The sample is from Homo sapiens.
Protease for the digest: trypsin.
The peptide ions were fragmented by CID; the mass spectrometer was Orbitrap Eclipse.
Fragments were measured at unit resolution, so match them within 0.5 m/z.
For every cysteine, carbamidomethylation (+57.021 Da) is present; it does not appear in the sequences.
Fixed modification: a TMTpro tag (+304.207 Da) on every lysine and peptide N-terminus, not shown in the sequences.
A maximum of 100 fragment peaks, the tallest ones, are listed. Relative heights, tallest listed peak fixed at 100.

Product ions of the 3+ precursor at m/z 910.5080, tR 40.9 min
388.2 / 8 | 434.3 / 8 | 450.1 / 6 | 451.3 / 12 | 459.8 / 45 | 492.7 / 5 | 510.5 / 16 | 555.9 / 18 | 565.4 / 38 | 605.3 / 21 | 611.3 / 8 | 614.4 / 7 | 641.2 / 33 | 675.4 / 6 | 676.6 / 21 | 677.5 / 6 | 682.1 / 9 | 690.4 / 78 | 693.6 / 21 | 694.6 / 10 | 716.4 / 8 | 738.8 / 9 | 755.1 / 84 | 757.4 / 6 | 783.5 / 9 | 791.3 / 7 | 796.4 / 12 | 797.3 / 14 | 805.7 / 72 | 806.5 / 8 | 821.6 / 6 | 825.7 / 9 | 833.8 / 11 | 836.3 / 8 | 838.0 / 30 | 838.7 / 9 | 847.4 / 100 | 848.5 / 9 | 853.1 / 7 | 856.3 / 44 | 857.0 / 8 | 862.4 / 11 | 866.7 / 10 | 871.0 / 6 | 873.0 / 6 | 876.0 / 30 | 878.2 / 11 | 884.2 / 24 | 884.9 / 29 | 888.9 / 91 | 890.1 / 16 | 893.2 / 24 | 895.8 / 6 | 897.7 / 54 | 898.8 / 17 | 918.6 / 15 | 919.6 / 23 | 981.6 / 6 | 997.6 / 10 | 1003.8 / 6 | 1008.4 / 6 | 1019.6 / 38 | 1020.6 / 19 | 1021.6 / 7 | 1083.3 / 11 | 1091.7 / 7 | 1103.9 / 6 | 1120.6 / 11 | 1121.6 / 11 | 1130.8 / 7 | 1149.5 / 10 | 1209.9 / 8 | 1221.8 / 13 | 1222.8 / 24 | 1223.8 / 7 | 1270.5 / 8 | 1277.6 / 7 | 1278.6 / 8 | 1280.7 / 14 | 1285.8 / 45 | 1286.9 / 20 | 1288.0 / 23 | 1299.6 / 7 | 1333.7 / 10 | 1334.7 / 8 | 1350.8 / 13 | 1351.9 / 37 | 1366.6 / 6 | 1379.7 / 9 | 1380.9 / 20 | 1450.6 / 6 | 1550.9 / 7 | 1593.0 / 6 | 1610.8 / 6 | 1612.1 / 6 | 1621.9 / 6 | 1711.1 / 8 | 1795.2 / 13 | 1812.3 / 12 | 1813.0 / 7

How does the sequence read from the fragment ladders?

Converting the precursor at m/z 910.5080 (3+) to neutral mass gives 2728.502 Da.

y ions, from the C-terminus, starting at water plus a proton (19.018):
y1 451.3: +432.3 = K(+304.21)
y2 565.4: +114.1 = N
y3 693.6: +128.2 = Q
y4 821.6: +128.0 = Q
y5 918.6: +97.0 = P
y6 1019.6: +101.0 = T
y7 1120.6: +101.0 = T
y8 1221.8: +101.2 = T
y9 1350.8: +129.0 = E
Step from the last y ion to MH+: 1378.7 = a gap, not read here

b ions, from the N-terminus, starting at a proton (1.007):
b2 866.7: +865.7 = a gap consistent with E + K(+304.21), after taking off the terminal +304.21
b3 981.6: +114.9 = D
b5 1209.9: +228.3 = a gap consistent with D + L/I, or E + V, or M + P, or N + N
b6 1280.7: +70.8 = A
b7 1379.7: +99.0 = V
b 1711.1: +331.4 = a gap, not read here

What the steps support is [gap 865.7]D[gap 228.3]AVETTTPQQNK; they leave the rest open.

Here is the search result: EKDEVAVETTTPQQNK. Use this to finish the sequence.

865.7 = [TMTpro]-EK[TMTpro] (calculated 865.552)
228.3 = EV (calculated 228.111)
Its calculated mass is 2728.506 Da, and the precursor gives 2728.502.

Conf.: 99%
Peaks accounted for: {"y1": 451.3, "y5(2+)": 459.8, "y6(2+)": 510.5, "b4(2+)": 555.9, "y2": 565.4, "y8(2+)": 611.3, "b6(2+)": 641.2, "y3-H2O": 675.4, "b7(2+)": 690.4, "y3": 693.6, "y3 M+1": 694.6, "y10-H2O(2+)": 716.4, "b8(2+)": 755.1, "b9-H2O(2+)": 796.4, "b9(2+)": 805.7, "y4": 821.6, "a2": 838.7, "b10(2+)": 856.3, "b2": 866.7, "b11-H2O(2+)": 897.7, "y5": 918.6, "b3": 981.6, "y6": 1019.6, "y6 M+1": 1020.6, "b14(2+)": 1083.3, "y7": 1120.6, "b5": 1209.9, "y8": 1221.8, "b6": 1280.7, "y9": 1350.8, "b7": 1379.7, "b10": 1711.1}